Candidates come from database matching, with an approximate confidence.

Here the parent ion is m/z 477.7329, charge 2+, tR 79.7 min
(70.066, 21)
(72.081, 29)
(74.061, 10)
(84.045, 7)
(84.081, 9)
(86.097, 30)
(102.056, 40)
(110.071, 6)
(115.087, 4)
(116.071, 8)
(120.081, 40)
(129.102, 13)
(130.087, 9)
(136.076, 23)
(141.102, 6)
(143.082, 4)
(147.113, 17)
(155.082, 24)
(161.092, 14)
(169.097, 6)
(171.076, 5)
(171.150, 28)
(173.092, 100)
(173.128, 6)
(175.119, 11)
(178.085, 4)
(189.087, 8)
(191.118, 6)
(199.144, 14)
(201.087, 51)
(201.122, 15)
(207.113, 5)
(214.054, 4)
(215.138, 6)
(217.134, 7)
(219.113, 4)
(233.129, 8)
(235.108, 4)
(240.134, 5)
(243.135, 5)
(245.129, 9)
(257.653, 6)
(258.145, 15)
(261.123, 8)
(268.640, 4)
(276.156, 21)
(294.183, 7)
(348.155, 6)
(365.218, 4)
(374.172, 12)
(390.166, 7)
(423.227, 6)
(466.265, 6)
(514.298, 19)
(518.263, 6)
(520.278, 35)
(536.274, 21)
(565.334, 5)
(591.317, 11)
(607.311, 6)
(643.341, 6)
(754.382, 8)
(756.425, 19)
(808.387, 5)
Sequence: AEFAP(ox)FEK
Probability: 90%
Formula: C45H63N9O14
Calculated mass: 953.4494 Da
Precursor error: +1.9 ppm
Interpreted peaks:
a2: 173.09
b2: 201.09
Imm-F: 120.08
Imm-E: 102.06
y2: 276.16
y4: 536.27
Imm-P: 70.07
y1: 147.11
y2-H2O: 258.15
y1-H2O: 129.10
Imm-K-NH3: 84.08
y1-NH3: 130.09
y6: 754.38
Imm-E-H2O: 84.05
P(ox)FE internal: 390.17
y3: 423.23
y4-H2O: 518.26
y5: 607.31
b3: 348.16
y4 2+: 268.64

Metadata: The study covers Caenorhabditis elegans and Homo sapiens. Protein digestion was performed with trypsin. Setup: Q Exactive HF, HCD.